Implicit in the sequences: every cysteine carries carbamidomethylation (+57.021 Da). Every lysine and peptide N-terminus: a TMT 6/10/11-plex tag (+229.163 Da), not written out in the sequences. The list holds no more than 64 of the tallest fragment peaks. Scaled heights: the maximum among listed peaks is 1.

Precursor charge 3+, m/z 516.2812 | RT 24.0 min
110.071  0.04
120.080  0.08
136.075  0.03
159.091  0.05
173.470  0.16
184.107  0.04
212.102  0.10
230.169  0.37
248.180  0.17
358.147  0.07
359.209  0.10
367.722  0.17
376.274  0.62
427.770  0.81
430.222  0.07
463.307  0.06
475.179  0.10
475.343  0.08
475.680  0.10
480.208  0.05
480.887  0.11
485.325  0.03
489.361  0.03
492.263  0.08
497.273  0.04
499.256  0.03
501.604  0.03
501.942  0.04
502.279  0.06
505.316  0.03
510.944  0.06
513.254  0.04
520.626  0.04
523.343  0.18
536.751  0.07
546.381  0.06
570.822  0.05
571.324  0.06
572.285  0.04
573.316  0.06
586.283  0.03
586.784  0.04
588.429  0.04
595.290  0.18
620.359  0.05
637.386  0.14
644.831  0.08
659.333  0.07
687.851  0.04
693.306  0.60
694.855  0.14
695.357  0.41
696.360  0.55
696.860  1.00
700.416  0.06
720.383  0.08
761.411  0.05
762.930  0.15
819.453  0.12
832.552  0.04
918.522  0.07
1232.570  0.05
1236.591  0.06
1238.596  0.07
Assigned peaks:
mz,ion
376.274,y1 +K
475.343,y2 +V
588.429,y3 +L
832.552,y5 +LM
230.169,intact tag
Sequences that fit:
* TCSDLMLVK, carrying a sodium ion in place of a proton (+21.982 Da) at an undetermined site (40%)
Neutral mass: 1545.822 Da

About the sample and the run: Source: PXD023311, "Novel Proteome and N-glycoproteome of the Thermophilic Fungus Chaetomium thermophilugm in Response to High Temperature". organism=Thermochaetoides thermophila. Enzyme used for proteolysis: trypsin. Acquisition details: instrument Q Exactive Plus, fragmentation HCD.